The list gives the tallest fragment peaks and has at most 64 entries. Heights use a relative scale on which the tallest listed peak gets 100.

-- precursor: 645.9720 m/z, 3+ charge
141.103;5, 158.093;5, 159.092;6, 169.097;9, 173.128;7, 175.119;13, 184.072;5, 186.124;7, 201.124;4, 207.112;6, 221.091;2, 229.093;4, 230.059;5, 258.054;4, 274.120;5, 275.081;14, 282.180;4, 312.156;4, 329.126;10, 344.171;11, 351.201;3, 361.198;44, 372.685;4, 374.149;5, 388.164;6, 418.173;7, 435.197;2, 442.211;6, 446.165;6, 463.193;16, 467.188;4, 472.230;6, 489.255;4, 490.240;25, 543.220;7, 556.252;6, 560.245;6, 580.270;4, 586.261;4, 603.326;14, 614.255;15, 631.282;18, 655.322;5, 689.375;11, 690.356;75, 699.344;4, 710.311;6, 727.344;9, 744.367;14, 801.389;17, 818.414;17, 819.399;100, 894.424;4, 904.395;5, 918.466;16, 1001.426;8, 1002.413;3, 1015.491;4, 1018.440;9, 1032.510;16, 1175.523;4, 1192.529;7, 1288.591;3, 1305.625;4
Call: FSNNPALC(+57.02)NVESIQ(+0.98)WR
Confidence in the match: 0.99
Other possibilities: none
Mods: carbamidomethylation on C8 and deamidation on Q14 | Formula: C84H126N24O27S | Monoisotopic mass: 1934.8945 Da | Error: -0.2 ppm | Intensity explained: 81% | Backbone bonds with an ion: 12 of 15 | From protein: Epidermal growth factor receptor (EGFR, P00533) | Position in protein: 150-165 | Organism: Homo sapiens | Neutral mass: 1934.894 Da
Peak labels:
141.103;5 "int. PA-CO", 158.093;5 "y1-NH3", 159.092;6 "W immonium", 169.097;9 "int. PA", 173.128;7 "int. SI-CO", 175.119;13 "y1", 184.072;5 "?", 186.124;7 "?", 201.124;4 "int. SI", 207.112;6 "a2", 221.091;2 "?", 229.093;4 "int. NN", 230.059;5 "?", 258.054;4 "?", 274.120;5 "int. LC(+57.02)", 275.081;14 "int. C(+57.02)N", 282.180;4 "int. PAL", 312.156;4 "?", 329.126;10 "?", 344.171;11 "y2-NH3", 351.201;3 "?", 361.198;44 "y2", 372.685;4 "?", 374.149;5 "int. C(+57.02)NV", 388.164;6 "int. LC(+57.02)N", 418.173;7 "?", 435.197;2 "a4", 442.211;6 "int. PALC(+57.02)", 446.165;6 "b4-NH3", 463.193;16 "b4", 467.188;4 "?", 472.230;6 "y3-H2O", 489.255;4 "?", 490.240;25 "y3", 543.220;7 "b5-NH3", 556.252;6 "int. PALC(+57.02)N", 560.245;6 "b5", 580.270;4 "?", 586.261;4 "?", 603.326;14 "y4", 614.255;15 "b6-NH3", 631.282;18 "b6", 655.322;5 "int. PALC(+57.02)NV", 689.375;11 "?", 690.356;75 "y5", 699.344;4 "?", 710.311;6 "?", 727.344;9 "b7-NH3", 744.367;14 "b7", 801.389;17 "y6-H2O", 818.414;17 "?", 819.399;100 "y6", 894.424;4 "?", 904.395;5 "b8", 918.466;16 "y7", 1001.426;8 "?", 1002.413;3 "?", 1015.491;4 "y8-NH3", 1018.440;9 "b9", 1032.510;16 "y8", 1175.523;4 "y9-NH3", 1192.529;7 "?", 1288.591;3 "y10-NH3", 1305.625;4 "y10"

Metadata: This one is from Homo sapiens. Recorded for this sample: material: cells; genotype: wild type EGFR; extract: EGFR immunoprecipitate; method: AP-MS, Q Exactive. The peptides come from proteins digested with trypsin. Spectra were acquired by HCD fragmentation.